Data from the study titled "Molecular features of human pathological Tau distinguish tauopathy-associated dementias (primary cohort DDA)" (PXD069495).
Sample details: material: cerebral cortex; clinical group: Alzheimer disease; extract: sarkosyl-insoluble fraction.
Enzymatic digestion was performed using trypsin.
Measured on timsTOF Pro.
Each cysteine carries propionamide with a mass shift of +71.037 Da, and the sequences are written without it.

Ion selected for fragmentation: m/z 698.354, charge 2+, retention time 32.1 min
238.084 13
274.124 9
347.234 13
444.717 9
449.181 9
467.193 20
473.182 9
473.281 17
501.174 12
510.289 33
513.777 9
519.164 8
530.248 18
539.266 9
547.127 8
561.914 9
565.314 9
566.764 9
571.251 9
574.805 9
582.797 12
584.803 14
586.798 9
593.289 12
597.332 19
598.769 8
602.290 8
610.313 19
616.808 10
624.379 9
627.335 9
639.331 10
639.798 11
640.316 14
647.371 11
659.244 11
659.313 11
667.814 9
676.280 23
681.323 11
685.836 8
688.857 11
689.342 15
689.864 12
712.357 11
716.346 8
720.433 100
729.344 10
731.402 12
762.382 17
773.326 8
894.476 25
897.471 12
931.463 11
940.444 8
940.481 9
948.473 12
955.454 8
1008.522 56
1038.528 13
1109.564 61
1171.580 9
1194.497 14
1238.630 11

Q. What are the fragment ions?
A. 347.23 (y3 +VTK) | 510.29 (y4 +Y) | 720.43 (y6 +PL) | 894.48 (y7 +C) | 1008.52 (y8 +N) | 1109.56 (y9 +T) | 676.28 (b6) | 773.33 (b7 +P) | 610.31 (y10-H2O²⁺) | 659.24 (b6-NH3) | 689.34 (prec-H2O²⁺) | 473.28 (int. PLYV)

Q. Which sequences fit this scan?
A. ASQTNCPLYVTK, probability 0.99

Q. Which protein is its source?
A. Dihydropyrimidinase-related protein 3 (DPYSL3, Q14195), residues 243 to 254.